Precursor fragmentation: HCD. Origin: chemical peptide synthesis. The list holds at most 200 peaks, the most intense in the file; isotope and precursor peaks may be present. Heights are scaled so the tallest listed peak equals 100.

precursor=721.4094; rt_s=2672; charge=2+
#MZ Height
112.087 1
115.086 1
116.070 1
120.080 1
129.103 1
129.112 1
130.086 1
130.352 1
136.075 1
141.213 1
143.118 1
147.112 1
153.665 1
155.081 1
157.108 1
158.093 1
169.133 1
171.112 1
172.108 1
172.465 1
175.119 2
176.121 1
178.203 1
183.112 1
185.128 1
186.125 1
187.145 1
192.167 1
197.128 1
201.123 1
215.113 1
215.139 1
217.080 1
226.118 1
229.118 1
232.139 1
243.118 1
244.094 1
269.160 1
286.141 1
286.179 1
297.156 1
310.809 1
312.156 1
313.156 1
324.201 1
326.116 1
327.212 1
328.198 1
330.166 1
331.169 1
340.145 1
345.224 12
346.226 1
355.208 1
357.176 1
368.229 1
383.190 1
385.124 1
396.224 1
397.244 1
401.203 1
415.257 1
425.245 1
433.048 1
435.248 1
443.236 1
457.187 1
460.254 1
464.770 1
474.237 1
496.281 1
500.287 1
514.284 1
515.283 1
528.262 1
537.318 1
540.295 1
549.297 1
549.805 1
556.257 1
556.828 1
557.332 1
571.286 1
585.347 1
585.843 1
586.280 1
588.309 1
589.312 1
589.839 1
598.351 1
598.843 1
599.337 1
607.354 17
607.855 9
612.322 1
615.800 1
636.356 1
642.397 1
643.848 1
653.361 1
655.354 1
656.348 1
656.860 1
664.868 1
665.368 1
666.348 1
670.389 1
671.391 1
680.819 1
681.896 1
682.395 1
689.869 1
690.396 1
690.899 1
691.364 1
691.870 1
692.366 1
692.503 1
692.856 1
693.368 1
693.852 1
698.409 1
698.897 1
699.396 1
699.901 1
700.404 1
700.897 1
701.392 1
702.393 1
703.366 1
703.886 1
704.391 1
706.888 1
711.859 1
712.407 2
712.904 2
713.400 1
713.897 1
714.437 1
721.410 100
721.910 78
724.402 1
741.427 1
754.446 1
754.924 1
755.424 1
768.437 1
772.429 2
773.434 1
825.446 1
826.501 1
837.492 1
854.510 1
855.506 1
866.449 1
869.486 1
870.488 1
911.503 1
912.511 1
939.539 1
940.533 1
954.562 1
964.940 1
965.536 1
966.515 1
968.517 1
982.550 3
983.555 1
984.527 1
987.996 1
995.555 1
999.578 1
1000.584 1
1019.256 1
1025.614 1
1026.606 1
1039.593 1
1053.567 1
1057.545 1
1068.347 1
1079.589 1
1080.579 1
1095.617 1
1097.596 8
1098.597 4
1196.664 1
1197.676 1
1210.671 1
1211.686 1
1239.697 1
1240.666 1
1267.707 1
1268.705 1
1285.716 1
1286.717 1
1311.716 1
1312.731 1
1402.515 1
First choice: LDTIARALQDLGR - 0.99
Modified residues: none
Formula: C61H108N20O20
Theoretical neutral mass: 1440.8049 Da
Precursor error: -0.4 ppm
Share of listed intensity explained: 91%
Bonds covered: 12 of 12
Observed mass: 1440.804 Da
Ion assignments: y1 (175.119); y2 (232.139); y3 (345.224); y4 (460.254); y5 (588.309); y6 (701.392); y7 (772.429); y8²⁺ (464.770); y9 (999.578); y9²⁺ (500.287); y10²⁺ (556.828); y11²⁺ (607.354); y12²⁺ (664.868); b2 (229.118); b3 (330.166); b5 (514.284); b6 (670.389); b7 (741.427); b8 (854.510); b10 (1097.596); b10²⁺ (549.297); b11 (1210.671); b12 (1267.707); y1-H2O (157.108); y1-NH3 (158.093); y2-NH3 (215.113); y3-H2O (327.212); y3-NH3 (328.198); y5-NH3 (571.286); y8-NH3 (911.503); y10-NH3 (1095.617); y11-NH3 (1196.664); y11-H2O²⁺ (598.351); y11-NH3²⁺ (598.843); y12-NH3 (1311.716); y12-NH3²⁺ (656.348); b3-H2O (312.156); b4-H2O (425.245); b5-H2O (496.281); b6-NH3 (653.361); b7-NH3 (724.402); b8-NH3 (837.492); b9-NH3 (965.536); b10-H2O (1079.589); b10-NH3 (1080.579); b10-H2O²⁺ (540.295); a2 (201.123); a6 (642.397); a12 (1239.697); p-H2O²⁺ (712.407); p-NH3²⁺ (712.904); p²⁺ (721.410); internal LG-CO (143.118); internal LG (171.112); internal IA (185.128); internal TI-CO (187.145); internal TI-H2O (197.128); internal TI (215.139); internal DT (217.080); internal QD (244.094); internal DLG (286.141); internal LQD (357.176); internal DTIA (401.203); imm(R-NH3) (112.087); imm(R) (129.112); y1+i (176.121); b3-H2O+i (313.156); b3+i (331.169); y3+i (346.226); b5+i (515.283); y10²⁺+i (557.332); y5+i (589.312); y11²⁺+i (607.855); y12²⁺+i (665.368); b6+i (671.391); y6+i (702.393); p-NH3²⁺+i (713.400); p-NH3²⁺+2i (713.897); p²⁺+i (721.910); y7+i (773.434); b8+i (855.506); y8-NH3+i (912.511); y9+i (1000.584); b10+i (1098.597); y11-NH3+i (1197.676); b12+i (1268.705)